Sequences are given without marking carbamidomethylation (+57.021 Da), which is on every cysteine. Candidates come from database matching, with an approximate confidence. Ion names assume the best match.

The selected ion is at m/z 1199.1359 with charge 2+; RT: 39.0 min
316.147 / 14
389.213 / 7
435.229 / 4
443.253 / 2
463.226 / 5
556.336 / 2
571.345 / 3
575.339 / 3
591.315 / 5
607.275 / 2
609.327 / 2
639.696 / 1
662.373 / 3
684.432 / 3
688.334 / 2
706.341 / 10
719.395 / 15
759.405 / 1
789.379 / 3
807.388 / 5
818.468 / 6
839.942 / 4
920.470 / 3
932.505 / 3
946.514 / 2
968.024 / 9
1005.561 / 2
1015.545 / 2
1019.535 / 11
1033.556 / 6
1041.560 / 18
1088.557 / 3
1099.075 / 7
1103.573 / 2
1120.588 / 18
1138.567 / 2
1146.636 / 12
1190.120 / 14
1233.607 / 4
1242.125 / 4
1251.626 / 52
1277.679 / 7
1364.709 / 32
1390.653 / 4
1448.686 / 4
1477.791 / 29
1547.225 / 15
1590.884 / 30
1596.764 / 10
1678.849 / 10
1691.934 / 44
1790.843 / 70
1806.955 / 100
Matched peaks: 1806.96 is y17, 1251.63 is y12, 1691.93 is y16, 1364.71 is y13, 1590.88 is y15, 1477.79 is y14, 1120.59 is y11, 1041.56 is y19^2, 719.40 is y7, 1190.12 is parent-H2O^2, 316.15 is b3, 1146.64 is b10, 1019.54 is y10, 706.34 is b6, 968.02 is y18^2, 1277.68 is b11, 1099.08 is y20^2, 818.47 is y8, 1033.56 is b9, 807.39 is b7, 591.32 is b5, 839.94 is b15^2, 1233.61 is y12-H2O, 789.38 is b7-H2O, 920.47 is b8, 662.37 is y6, 932.51 is y9, 575.34 is y5, 443.25 is int N(deam)TLL, 1005.56 is a9, 688.33 is b6-H2O, 1015.55 is b9-H2O
Best match: TVDFKN(deam)TLLIMTSNVGSSVIEK (confidence 99%)
Modified residues: deamidation on N6
Chemical formula: C105H177N25O36S
Explained intensity: 75%
Precursor neutral mass: 2396.257 Da
Order not fixed by the main ion series: T1-V2, S18-K22

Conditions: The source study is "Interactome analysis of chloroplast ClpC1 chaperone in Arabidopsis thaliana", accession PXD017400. The sample was taken from Arabidopsis thaliana. The sample: material: rosette leaf, StrepTactin affinity eluate. Digest: trypsin. The experiment used Q Exactive as its mass spectrometer.